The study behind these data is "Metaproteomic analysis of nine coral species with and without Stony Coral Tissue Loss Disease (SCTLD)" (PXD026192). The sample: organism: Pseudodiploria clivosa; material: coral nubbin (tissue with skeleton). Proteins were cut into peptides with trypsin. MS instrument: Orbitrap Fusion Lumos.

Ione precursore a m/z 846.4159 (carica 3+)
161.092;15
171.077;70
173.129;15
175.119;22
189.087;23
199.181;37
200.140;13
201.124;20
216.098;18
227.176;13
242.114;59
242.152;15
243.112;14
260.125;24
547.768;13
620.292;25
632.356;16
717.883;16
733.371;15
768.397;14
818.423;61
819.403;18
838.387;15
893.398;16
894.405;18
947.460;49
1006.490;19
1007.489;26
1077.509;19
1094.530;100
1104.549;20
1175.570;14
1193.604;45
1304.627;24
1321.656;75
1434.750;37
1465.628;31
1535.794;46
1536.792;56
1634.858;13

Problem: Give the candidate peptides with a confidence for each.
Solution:
1) STAADNQNTVTIQVFEGERPMTK (secure)

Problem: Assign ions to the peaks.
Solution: 161.092: a2, 171.077: b2-18, 173.129: int. TV-28, 189.087: b2, 201.124: int. TV, 216.098: int. NT, 242.114: b3-18, 242.152: int. IQ, 260.125: b3, 547.768: y9(2+), 632.356: y5, 717.883: y12(2+), 768.397: y13(2+), 818.423: y7, 947.460: y8, 1077.509: y9-17, 1094.530: y9, 1193.604: y10, 1304.627: y11-17, 1321.656: y11, 1434.750: y12, 1535.794: y13, 1536.792: y13 isotope, 1634.858: y14

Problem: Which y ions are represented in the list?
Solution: y5, y7, y8, y9, y10, y11, y12, y13 and y14.